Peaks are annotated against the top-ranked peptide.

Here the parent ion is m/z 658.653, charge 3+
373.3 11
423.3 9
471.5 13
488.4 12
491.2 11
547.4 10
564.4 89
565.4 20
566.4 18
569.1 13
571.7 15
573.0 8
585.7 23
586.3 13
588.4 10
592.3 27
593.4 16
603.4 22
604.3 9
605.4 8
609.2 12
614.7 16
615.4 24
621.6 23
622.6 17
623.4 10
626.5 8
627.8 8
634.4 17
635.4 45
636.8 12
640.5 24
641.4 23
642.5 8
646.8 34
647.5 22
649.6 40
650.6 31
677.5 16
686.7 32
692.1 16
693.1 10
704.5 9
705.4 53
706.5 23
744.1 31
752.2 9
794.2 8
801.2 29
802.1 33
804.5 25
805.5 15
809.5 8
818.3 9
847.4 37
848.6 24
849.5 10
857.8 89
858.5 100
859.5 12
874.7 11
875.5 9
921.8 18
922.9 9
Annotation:
491.2 → y4
592.3 → y5 +T
705.4 → y6 +L
804.5 → y7 +V
471.5 → y8 2+ +H
564.4 → y9 2+ +W
686.7 → y11 2+ +EN[Deamidated]
744.1 → y12 2+ +D
857.8 → y14 2+ +LD
373.3 → b3 +MKL
847.4 → b7
635.4 → b10 2+ +WHV
692.1 → b11 2+ +L
706.5 → y6 13C
805.5 → y7 13C
Best candidate: MKLDDEN[Deamidated]WHVLTTSQR
Probability: 98%
Modified residues: deamidation on N7 | Chemical formula: C84H132N24O29S | Monoisotopic mass: 1972.9313 Da | Share of listed intensity explained: 38% | Backbone bonds with an ion: 10 of 15 | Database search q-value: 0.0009

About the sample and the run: The study's record names Bathymodiolus thermophilus and Bathymodiolus azoricus. Experimental condition: material: gill tissue. Digested with trypsin. Fragment m/z values are accurate only to about 0.5.